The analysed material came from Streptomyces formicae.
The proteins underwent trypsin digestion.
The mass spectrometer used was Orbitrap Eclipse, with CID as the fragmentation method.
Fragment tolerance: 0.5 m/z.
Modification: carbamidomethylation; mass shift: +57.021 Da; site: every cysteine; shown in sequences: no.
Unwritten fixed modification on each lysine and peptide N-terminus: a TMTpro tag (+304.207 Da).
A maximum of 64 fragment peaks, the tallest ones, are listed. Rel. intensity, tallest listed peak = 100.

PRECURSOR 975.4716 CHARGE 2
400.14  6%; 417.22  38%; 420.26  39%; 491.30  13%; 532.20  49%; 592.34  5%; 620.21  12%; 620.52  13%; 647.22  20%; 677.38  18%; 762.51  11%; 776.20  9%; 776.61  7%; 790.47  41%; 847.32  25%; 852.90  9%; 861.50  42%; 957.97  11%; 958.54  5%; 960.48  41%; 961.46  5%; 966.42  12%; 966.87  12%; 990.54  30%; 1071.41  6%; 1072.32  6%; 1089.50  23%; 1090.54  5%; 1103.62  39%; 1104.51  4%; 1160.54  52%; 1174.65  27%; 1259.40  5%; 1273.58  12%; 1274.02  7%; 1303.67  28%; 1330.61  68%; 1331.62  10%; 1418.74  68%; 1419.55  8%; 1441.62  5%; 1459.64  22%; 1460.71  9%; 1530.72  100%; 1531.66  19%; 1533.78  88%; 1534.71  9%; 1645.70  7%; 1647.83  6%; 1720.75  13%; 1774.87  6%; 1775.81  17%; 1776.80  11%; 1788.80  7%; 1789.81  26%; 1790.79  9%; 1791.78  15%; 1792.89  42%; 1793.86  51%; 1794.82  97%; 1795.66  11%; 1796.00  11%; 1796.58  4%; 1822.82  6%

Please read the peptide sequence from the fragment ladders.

The uncharged mass of the precursor at m/z 975.4716 (2+) is 1948.929 Da.

In the y series, reading runs from the C-terminus and begins at water plus a proton (19.018):
y 417.22: +398.20 = a gap of unknown composition
y 532.20: +114.98 = D
y 647.22: +115.02 = D
y 776.20: +128.98 = E
y 847.32: +71.12 = A
y 960.48: +113.16 = L/I
y 1089.50: +129.02 = E
y 1160.54: +71.04 = A
y 1273.58: +113.04 = L/I
y 1330.61: +57.03 = G
y 1459.64: +129.03 = E
y 1530.72: +71.08 = A
MH+ exceeds the last y ion by 419.22, corresponding to D with the terminal +304.21

b series (read from the N-terminus; start 1.007, a proton):
b1 420.26: +419.25 = D with the terminal +304.21
b2 491.30: +71.04 = A
b3 620.52: +129.22 = E
b4 677.38: +56.86 = G
b5 790.47: +113.09 = L/I
b6 861.50: +71.03 = A
b7 990.54: +129.04 = E
b8 1103.62: +113.08 = L/I
b9 1174.65: +71.03 = A
b10 1303.67: +129.02 = E
b11 1418.74: +115.07 = D
b12 1533.78: +115.04 = D
b13 1647.83: +114.05 = N
b 1775.81: +127.98 = a gap consistent with Q, or A + G
Remainder from the last b ion to MH+ minus water: 156.12 = R

The steps fix DAEGLAELAEDDN[gap 127.98]R, where a mass stands for residues that they leave open. Leu and Ile weigh the same, so both are written L.

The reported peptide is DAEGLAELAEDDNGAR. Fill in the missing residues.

127.98: GA, 128.059 by calculation
Whole peptide: calculated 1948.930 Da, measured 1948.929.

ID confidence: 0.99
Matched peaks: y4-NH3 at 400.14; y4 at 417.22; b1 at 420.26; b2 at 491.30; y5 at 532.20; a3 at 592.34; b3 at 620.52; y6 at 647.22; b4 at 677.38; a5 at 762.51; y7 at 776.20; b5 at 790.47; y8 at 847.32; b6 at 861.50; y9 at 960.48; y9 isotope at 961.46; parent-H2O++ at 966.42; b7 at 990.54; y10-H2O at 1071.41; y10 at 1089.50; y10 isotope at 1090.54; b8 at 1103.62; b8 isotope at 1104.51; y11 at 1160.54; b9 at 1174.65; y12 at 1273.58; b10 at 1303.67; y13 at 1330.61; y13 isotope at 1331.62; b11 at 1418.74; b11 isotope at 1419.55; y14-H2O at 1441.62; y14 at 1459.64; y14 isotope at 1460.71; y15 at 1530.72; y15 isotope at 1531.66; b12 at 1533.78; b12 isotope at 1534.71; b13 at 1647.83; b15 at 1775.81; b15 isotope at 1776.80